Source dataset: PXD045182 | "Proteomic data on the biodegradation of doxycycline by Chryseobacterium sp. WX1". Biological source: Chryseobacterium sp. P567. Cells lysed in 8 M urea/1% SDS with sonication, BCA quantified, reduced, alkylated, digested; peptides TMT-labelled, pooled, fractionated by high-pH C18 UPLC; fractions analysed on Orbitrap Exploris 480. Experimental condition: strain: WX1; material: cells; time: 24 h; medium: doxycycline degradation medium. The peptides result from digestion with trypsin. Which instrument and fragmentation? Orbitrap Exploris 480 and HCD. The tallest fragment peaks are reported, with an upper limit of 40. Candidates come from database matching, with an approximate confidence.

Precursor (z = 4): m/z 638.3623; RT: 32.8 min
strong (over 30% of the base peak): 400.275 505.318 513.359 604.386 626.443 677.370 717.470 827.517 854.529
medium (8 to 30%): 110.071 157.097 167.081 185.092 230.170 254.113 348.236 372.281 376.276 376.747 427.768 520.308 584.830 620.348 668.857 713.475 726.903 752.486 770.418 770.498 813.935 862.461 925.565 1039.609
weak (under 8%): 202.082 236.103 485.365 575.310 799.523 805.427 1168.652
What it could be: {"(tmt)-GIILSGGPSSVNAENAHLVEK(tmt)": 0.99}
Modified residues: a TMT 6/10/11-plex tag on the N-terminus and a TMT 6/10/11-plex tag on K21
Chemical formula: C106[13C]8H190N28[15N]2O35
Error: -0.7 ppm
Share of listed intensity explained: 96%
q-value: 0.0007
Neutral mass: 2549.420 Da
Explained peaks: 110.071 imm(H); 157.097 int(PS-CO); 167.081 int(PS-H2O); 185.092 int(PS); 202.082 int(SGG); 230.170 cleaved tag; 372.281 a2; 376.276 y1; 400.275 b2; 427.768 y5++; 485.365 a3; 505.318 y2; 513.359 b3; 520.308 y7++; 575.310 y14+++; 584.830 y8++; 604.386 y3; 620.348 y9++; 626.443 b4; 668.857 y10-NH3++; 677.370 y10++; 713.475 b5; 717.470 y4; 726.903 y11++; 752.486 b6-H2O; 770.418 y12++; 770.498 b6; 799.523 a7; 805.427 y13-NH3++; 813.935 y13++; 827.517 b7; 854.529 y5; 862.461 y14++; 925.565 y6; 1039.609 y7; 1168.652 y8